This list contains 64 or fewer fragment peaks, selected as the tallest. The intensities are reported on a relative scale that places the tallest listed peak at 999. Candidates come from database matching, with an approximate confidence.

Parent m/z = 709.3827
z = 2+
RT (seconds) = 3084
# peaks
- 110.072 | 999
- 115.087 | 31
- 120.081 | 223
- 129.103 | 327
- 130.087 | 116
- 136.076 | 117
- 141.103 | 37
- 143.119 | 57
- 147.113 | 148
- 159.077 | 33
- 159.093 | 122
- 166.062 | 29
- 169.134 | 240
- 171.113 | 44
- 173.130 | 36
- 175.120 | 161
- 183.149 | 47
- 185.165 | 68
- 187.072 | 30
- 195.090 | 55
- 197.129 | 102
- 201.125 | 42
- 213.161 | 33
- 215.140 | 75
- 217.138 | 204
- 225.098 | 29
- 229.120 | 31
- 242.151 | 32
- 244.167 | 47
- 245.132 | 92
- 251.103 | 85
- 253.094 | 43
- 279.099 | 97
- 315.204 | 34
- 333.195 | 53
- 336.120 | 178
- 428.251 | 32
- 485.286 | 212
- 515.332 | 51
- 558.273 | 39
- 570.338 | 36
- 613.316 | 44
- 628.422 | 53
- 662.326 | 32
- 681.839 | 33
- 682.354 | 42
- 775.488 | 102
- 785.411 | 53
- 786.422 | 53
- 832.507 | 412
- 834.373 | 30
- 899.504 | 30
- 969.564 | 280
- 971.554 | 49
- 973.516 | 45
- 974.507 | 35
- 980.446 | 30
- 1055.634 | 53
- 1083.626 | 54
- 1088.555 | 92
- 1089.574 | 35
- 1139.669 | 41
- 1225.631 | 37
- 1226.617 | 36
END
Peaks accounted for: 175.120 is y1 +R | 515.332 is y4 +VQL | 628.422 is y5 +I | 775.488 is y6 +F | 832.507 is y7 +G | 969.564 is y8 +H | 485.286 is y8^2 | 1139.669 is y10 +GI | 570.338 is y10^2 | 279.099 is b2 +DY | 336.120 is b3 +G | 1225.631 is b11-H2O | 1226.617 is b11-NH3 | 613.316 is b11-H2O^2 | 251.103 is a2 | 143.119 is internal-GI-CO | 171.113 is internal-GI | 185.165 is internal-IV-CO | 195.090 is internal-HG | 213.161 is internal-IV | 242.151 is internal-QL | 110.072 is imm(H) | 120.081 is imm(F) | 136.076 is imm(Y)
Candidates:
  DYGIHGFIVQLR 0.99
Mods: none; Calculated monoisotopic mass: 1416.7514 Da; Matched intensity: 56%; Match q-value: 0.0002; Observed mass: 1416.751 Da; Residues whose order the peaks leave open: D1-Y2, V9-L11

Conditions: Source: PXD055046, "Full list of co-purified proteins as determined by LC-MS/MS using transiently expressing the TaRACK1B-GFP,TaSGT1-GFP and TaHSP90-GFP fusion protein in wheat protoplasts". The sample was obtained from Triticum aestivum. Recorded for this sample: material: protoplasts; genotype: transient expression of TaSGT1-GFP; treatment: bait TaSGT1-GFP; time: 16 h after transfection; extract: immunoprecipitation eluate. Enzyme used for proteolysis: trypsin. Fragmentation was carried out by HCD.